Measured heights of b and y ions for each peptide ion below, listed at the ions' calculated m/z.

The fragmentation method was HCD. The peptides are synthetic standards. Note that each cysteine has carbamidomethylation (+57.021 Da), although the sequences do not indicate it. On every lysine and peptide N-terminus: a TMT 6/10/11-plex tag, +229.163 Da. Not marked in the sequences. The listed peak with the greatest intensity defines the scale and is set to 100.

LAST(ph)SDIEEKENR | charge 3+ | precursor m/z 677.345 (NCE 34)
175.119 ; intensité 14 "y1"
289.162 ; intensité 30 "y2"
343.254 ; intensité 20 "b1"
388.235 ; intensité 15 "y4++"
414.291 ; intensité 17 "b2"
418.204 ; intensité 3 "y3"
452.756 ; intensité 18 "y5++"
501.323 ; intensité 7 "b3"
517.277 ; intensité 8 "y6++"
573.819 ; intensité 100 "y7++"
631.333 ; intensité 6 "y8++"
674.849 ; intensité 31 "y9++"
871.437 ; intensité 8 "b11++"
884.396 ; intensité 9 "b6"
928.458 ; intensité 3 "b12++"
1033.548 ; intensité 2 "y6"

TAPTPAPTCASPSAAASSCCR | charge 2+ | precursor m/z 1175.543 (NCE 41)
175.119 ; intensité 9 "y1"
331.218 ; intensité 100 "b1"
335.150 ; intensité 6 "y2"
402.255 ; intensité 96 "b2"
495.180 ; intensité 3 "y3"
499.308 ; intensité 10 "b3"
582.212 ; intensité 7 "y4"
600.355 ; intensité 33 "b4"
669.244 ; intensité 10 "y5"
740.281 ; intensité 9 "y6"
768.445 ; intensité 17 "b6"
811.319 ; intensité 10 "y7"
882.356 ; intensité 7 "y8"
926.393 ; intensité 2 "y18++"
969.388 ; intensité 3 "y9"
1066.440 ; intensité 31 "y10"
1126.576 ; intensité 3 "b9"
1153.472 ; intensité 11 "y11"
1224.510 ; intensité 7 "y12"
1384.540 ; intensité 6 "y13"
1582.641 ; intensité 11 "y15"
1653.678 ; intensité 3 "y16"
1750.731 ; intensité 5 "y17"

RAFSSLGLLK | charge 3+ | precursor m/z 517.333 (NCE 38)
193.639 ; intensité 5 "b1++"
229.158 ; intensité 3 "b2++"
245.184 ; intensité 5 "y2++"
301.726 ; intensité 1 "y3++"
302.692 ; intensité 2 "b3++"
346.208 ; intensité 7 "b4++"
376.276 ; intensité 97 "y1"
386.271 ; intensité 3 "b1"
389.724 ; intensité 33 "b5++"
446.266 ; intensité 19 "b6++"
474.777 ; intensité 63 "b7++"
489.360 ; intensité 100 "y2"
531.319 ; intensité 29 "b8++"
587.861 ; intensité 8 "b9++"
602.444 ; intensité 15 "y3"
604.377 ; intensité 1 "b3"
659.465 ; intensité 50 "y4"
691.409 ; intensité 2 "b4"
772.549 ; intensité 5 "y5"
778.441 ; intensité 9 "b5"
859.581 ; intensité 2 "y6"
891.525 ; intensité 3 "b6"
946.613 ; intensité 1 "y7"
948.546 ; intensité 18 "b7"
1061.630 ; intensité 6 "b8"
1174.715 ; intensité 2 "b9"

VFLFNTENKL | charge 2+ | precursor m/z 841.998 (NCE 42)
329.239 ; intensité 100 "b1"
476.307 ; intensité 89 "b2"
489.360 ; intensité 20 "y2"
589.391 ; intensité 50 "b3"
603.403 ; intensité 20 "y3"
732.445 ; intensité 12 "y4"
736.460 ; intensité 17 "b4"
850.502 ; intensité 13 "b5"
947.536 ; intensité 11 "y6"
951.550 ; intensité 5 "b6"
1080.593 ; intensité 4 "b7"
1094.604 ; intensité 11 "y7"
1194.636 ; intensité 2 "b8"
1207.688 ; intensité 4 "y8"
1354.757 ; intensité 5 "y9"

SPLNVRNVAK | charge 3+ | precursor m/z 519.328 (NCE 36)
317.202 ; intensité 56 "b1"
376.276 ; intensité 53 "y1"
408.766 ; intensité 4 "y5++"
414.255 ; intensité 3 "b2"
447.313 ; intensité 86 "y2"
448.779 ; intensité 33 "b6++"
458.301 ; intensité 10 "y6++"
505.801 ; intensité 15 "b7++"
515.322 ; intensité 6 "y7++"
527.339 ; intensité 35 "b3"
546.381 ; intensité 34 "y3"
555.335 ; intensité 9 "b8++"
571.864 ; intensité 3 "y8++"
590.854 ; intensité 15 "b9++"
620.390 ; intensité 100 "y9++"
641.382 ; intensité 80 "b4"
660.424 ; intensité 58 "y4"
740.450 ; intensité 18 "b5"
816.525 ; intensité 4 "y5"
896.552 ; intensité 4 "b6"
915.594 ; intensité 4 "y6"

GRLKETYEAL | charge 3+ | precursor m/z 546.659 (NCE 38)
132.102 ; intensité 83 "y1"
203.139 ; intensité 49 "y2"
222.150 ; intensité 12 "b2++"
443.293 ; intensité 5 "b2"
457.321 ; intensité 2 "b4++"
521.842 ; intensité 12 "b5++"
572.366 ; intensité 15 "b6++"
653.898 ; intensité 24 "b7++"
718.419 ; intensité 100 "b8++"
753.938 ; intensité 22 "b9++"

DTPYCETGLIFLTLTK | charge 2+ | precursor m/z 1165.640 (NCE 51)
345.197 ; intensité 100 "b1"
376.276 ; intensité 17 "y1"
446.245 ; intensité 40 "b2"
477.323 ; intensité 14 "y2"
543.298 ; intensité 5 "b3"
590.407 ; intensité 5 "y3"
691.455 ; intensité 4 "y4"
706.361 ; intensité 29 "b4"
866.392 ; intensité 15 "b5"
995.434 ; intensité 14 "b6"
1096.482 ; intensité 9 "b7"
1153.503 ; intensité 18 "b8"
1266.587 ; intensité 5 "b9"